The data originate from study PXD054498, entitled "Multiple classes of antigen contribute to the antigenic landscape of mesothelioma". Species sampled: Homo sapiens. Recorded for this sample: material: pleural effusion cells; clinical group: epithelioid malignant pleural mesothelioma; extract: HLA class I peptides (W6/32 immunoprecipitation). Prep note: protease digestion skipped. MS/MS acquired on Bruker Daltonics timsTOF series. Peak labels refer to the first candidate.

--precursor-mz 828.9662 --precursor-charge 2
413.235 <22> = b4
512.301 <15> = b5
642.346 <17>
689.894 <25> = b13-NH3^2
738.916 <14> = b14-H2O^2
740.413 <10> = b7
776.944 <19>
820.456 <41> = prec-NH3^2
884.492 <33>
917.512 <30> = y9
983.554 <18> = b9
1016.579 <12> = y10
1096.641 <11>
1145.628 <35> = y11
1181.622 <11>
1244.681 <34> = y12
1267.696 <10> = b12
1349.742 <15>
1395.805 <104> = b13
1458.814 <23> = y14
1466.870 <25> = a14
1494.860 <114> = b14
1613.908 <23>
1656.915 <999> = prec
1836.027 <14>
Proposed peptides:
  TPTLVEVSRNLGKVGS	very strong
Mods: none; Molecular formula: C71H125N21O24; Calculated monoisotopic mass: 1655.9206 Da; Precursor mass error: -1.7 ppm; Source protein: Albumin (ALB, P02768); Protein positions: 444-459; Precursor neutral mass: 1655.918 Da